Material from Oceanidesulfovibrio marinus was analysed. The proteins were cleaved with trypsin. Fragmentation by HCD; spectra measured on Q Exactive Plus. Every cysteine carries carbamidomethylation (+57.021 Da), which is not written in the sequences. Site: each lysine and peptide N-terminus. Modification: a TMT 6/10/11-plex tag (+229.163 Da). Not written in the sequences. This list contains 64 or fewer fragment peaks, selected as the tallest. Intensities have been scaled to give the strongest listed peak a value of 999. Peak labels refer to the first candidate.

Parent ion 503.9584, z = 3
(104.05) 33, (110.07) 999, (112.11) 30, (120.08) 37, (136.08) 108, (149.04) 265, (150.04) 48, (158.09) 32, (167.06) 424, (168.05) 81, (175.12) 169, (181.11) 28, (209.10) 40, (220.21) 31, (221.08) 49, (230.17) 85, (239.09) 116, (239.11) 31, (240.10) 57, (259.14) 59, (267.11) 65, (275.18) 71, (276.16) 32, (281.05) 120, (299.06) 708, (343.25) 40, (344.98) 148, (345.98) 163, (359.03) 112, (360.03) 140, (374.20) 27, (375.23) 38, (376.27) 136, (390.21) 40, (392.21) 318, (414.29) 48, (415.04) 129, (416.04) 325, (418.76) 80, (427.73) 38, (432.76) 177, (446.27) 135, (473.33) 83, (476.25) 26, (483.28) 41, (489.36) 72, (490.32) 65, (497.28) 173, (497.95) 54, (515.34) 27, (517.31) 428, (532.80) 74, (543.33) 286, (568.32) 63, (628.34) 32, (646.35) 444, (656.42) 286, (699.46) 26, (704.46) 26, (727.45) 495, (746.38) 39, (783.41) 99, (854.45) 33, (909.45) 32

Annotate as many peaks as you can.
175.12 is y1 +R, 276.16 is y2 +T, 375.23 is y3 +V, 446.27 is y4 +A, 517.31 is y5 +A, 646.35 is y6 +E, 783.41 is y7 +H, 392.21 is y7^2+, 854.45 is y8 +A, 427.73 is y8^2+, 343.25 is b1 +L, 414.29 is b2 +A, 543.33 is b3 +E, 656.42 is b4 +L, 727.45 is b5 +A, 432.76 is b6^2+ +H, 497.28 is b7^2+ +E, 532.80 is b8^2+ +A, 568.32 is b9^2+ +A, 158.09 is y1-NH3, 259.14 is y2-NH3, 628.34 is y6-H2O, 515.34 is a3, 699.46 is a5, 497.95 is parent-H2O^3+, 181.11 is int(AH-CO), 209.10 is int(AH), 239.11 is int(HE-CO), 267.11 is int(HE), 110.07 is imm(H), 230.17 is tag ion

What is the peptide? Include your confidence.
LAELAHEAAVTR (confidence 99%)

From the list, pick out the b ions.
b1, b2, b3, b4, b5, b6, b7, b8 and b9.